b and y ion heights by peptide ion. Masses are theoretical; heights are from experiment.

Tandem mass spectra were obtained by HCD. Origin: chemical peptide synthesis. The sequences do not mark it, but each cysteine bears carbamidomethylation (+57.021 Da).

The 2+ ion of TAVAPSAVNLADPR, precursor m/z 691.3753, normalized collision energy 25
[173.092, 210] = b2+
[175.119, 10] = y1+
[272.172, 1000] = y2+
[343.198, 240] = b4+
[387.199, 30] = y3+
[458.236, 20] = y4+
[520.280, 350] = y10++
[571.320, 20] = y5+
[598.320, 20] = b7+
[605.333, 20] = y12++
[685.363, 70] = y6+
[697.388, 20] = b8+
[784.431, 70] = y7+
[855.468, 30] = y8+
[924.515, 20] = b10+
[942.500, 50] = y9+
[995.552, 10] = b11+
[1039.553, 850] = y10+
[1110.579, 200] = b12+
[1209.659, 30] = y12+

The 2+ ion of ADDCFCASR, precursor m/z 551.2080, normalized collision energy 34
[175.119, 160] = y1+
[187.071, 320] = b2+
[262.151, 200] = y2+
[302.098, 170] = b3+
[320.647, 10] = y5++
[333.188, 340] = y3+
[400.663, 70] = y6++
[458.176, 20] = y7++
[462.129, 30] = b4+
[493.219, 910] = y4+
[640.287, 1000] = y5+
[800.318, 470] = y6+
[915.345, 470] = y7+
[1030.372, 130] = y8+

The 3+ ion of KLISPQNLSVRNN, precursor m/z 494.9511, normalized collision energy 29
[133.061, 50] = y1+
[242.186, 30] = b2+
[247.104, 20] = y2+
[251.640, 10] = y4++
[295.156, 20] = y5++
[334.211, 50] = b6++
[351.698, 30] = y6++
[355.270, 190] = b3+
[391.232, 100] = b7++
[403.205, 130] = y3+
[442.302, 210] = b4+
[447.774, 50] = b8++
[491.290, 20] = b9++
[502.273, 320] = y4+
[521.275, 40] = y9++
[539.355, 50] = b5+
[564.791, 30] = y10++
[589.305, 1000] = y5+
[667.414, 190] = b6+
[675.896, 10] = b12++
[677.875, 10] = y12++
[702.389, 160] = y6+
[781.457, 310] = b7+
[816.432, 190] = y7+
[894.541, 20] = b8+

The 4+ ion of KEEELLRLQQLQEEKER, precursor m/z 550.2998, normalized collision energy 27
[561.299, 167] = y4+
[570.325, 333] = b9++
[634.354, 500] = b10++
[647.685, 500] = y15+++
[690.342, 500] = y5+
[690.699, 1000] = y16+++
[690.896, 333] = b11++
[818.400, 167] = y6+

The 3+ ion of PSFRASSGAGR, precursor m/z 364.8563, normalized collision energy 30
[175.119, 60] = y1+
[185.092, 20] = b2+
[232.140, 10] = y2+
[303.178, 10] = y3+
[360.199, 40] = y4+
[381.204, 20] = y8++
[447.231, 40] = y5+
[454.738, 160] = y9++
[498.254, 1000] = y10++
[534.263, 50] = y6+
[605.300, 90] = y7+